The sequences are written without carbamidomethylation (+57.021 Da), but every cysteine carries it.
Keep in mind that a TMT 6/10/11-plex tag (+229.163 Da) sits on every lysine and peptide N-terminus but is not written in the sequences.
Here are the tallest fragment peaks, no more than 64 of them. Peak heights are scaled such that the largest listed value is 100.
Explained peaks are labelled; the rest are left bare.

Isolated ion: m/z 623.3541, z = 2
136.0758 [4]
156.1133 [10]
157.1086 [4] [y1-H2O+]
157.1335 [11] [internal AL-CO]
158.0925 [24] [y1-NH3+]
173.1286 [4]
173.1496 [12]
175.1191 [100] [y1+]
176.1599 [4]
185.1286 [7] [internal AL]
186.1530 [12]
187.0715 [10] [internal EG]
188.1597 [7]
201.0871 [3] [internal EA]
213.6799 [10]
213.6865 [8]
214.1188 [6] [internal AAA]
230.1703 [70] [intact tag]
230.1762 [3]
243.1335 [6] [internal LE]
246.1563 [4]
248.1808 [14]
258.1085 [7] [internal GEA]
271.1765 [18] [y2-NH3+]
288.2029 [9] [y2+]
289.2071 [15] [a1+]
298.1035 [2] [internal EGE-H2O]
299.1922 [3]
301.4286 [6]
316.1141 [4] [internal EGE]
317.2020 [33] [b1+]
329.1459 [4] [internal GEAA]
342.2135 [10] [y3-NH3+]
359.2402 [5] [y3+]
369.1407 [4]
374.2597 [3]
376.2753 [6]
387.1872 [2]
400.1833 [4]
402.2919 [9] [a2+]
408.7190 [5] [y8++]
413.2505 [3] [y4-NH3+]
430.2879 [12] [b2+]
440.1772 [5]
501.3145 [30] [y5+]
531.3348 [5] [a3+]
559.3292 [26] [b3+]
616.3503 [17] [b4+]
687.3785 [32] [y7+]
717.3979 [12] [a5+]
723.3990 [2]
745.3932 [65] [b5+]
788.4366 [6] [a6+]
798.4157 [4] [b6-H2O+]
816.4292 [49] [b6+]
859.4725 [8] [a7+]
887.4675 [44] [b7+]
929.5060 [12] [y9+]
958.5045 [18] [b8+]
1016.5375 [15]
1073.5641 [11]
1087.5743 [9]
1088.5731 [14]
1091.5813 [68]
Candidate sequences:
#1 SLEGEAAALR [0.99]
Calculated mass: 1244.6928 Da
Mass error: +0.7 ppm
Cleavages seen: 9 of 9
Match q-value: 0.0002
From protein: Neurofilament heavy polypeptide (Nefh, P19246)
Species: Mus musculus
Stretches of unproven order: none

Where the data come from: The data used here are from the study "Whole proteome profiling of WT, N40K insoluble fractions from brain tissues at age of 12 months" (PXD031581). Taxonomy: Mus musculus. The sample: run type: fraction series; material: hippocampus; time: 12 months of age; extract: RIPA-insoluble fraction (8 M urea, 2% SDS); tmt mix: wild type and N40K transgenic; fraction: 28. Proteins were subjected to digestion with trypsin. Spectra from Q Exactive HF, fragmentation method HCD.